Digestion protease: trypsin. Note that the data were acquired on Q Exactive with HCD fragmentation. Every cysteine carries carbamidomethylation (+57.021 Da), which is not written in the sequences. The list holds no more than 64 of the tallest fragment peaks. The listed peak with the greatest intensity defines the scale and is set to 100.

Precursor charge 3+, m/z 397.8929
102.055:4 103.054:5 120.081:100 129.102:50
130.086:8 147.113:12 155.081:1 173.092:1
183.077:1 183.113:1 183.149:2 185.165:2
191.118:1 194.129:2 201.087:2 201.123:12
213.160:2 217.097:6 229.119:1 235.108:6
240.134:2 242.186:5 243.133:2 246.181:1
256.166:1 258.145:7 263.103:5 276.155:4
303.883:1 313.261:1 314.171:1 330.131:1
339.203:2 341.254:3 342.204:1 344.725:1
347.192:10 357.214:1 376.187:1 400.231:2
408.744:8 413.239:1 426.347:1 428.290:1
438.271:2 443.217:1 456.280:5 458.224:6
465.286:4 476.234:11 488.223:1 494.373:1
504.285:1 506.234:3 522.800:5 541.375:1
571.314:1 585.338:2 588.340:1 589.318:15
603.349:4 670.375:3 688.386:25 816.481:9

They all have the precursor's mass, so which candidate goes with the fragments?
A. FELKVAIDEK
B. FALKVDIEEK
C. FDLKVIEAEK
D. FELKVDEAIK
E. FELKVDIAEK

Option C. Matching the b and y ions to the spectrum gives 3 for A, 3 for B, 14 for C, 2 for D and 4 for E.

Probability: 99%
Ions assigned: 120.08 is imm F, 129.10 is y1-H2O, 688.39 is y6, 589.32 is y5, 201.12 is int. DL-CO, 147.11 is y1, 476.23 is y4, 347.19 is y3, 816.48 is y7, 130.09 is y1-NH3, 408.74 is y7(2+), 258.15 is y2-H2O, 458.22 is y4-H2O, 235.11 is a2, 263.10 is b2, 456.28 is y8-H2O(2+), 242.19 is int. LK, 522.80 is y9(2+), 276.16 is y2, 102.06 is imm E, 603.35 is b5, 465.29 is y8(2+), 670.38 is y6-H2O, 341.25 is int. LKV, 400.23 is y7-NH3(2+), 201.09 is int. EA, 213.16 is int. VI, 243.13 is int. IE, 185.17 is int. VI-CO, 585.34 is b5-H2O, 314.17 is int. IEA, 376.19 is b3, 357.21 is int. DLK, 413.24 is int. VIEA, 229.12 is int. DL, 173.09 is int. EA-CO, 183.08 is int. EA-H2O, 504.29 is b4, 342.20 is int. VIE, 330.13 is int. EAE